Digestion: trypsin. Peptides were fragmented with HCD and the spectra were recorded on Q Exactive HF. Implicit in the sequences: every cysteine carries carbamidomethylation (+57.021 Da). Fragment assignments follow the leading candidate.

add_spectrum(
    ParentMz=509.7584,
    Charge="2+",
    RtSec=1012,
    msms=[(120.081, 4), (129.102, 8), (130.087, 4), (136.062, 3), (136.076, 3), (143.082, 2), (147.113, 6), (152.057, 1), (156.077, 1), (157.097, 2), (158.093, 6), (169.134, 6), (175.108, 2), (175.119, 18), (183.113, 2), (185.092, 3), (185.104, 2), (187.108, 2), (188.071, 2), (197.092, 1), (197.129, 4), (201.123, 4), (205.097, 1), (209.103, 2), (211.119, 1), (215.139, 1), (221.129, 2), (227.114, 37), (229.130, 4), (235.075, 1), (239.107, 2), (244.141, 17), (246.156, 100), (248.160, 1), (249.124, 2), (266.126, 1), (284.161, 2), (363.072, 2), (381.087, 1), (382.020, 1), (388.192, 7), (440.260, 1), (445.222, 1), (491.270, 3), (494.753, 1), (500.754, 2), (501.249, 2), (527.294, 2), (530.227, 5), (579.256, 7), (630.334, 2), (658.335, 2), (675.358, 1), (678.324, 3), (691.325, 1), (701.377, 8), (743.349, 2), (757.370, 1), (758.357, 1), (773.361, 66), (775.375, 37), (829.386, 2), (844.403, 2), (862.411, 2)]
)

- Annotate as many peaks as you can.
  158.093  y1-NH3
169.134  internal PV-CO
175.119  y1
187.108  internal VS
197.129  internal PV
227.114  b2-NH3
229.130  y2-NH3
244.141  b2
246.156  y2
284.161  internal PVS
388.192  y7++
440.260  b4
500.754  precursor-H2O++
501.249  precursor-NH3++
527.294  b5
530.227  internal PVSMD
579.256  y5
658.335  b6
678.324  y6
757.370  y7-H2O
758.357  y7-NH3
773.361  b7
775.375  y7
844.403  b8

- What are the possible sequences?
  1) SRPVSMDAR - 0.99

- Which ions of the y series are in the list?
  y1, y2, y5, y6 and y7.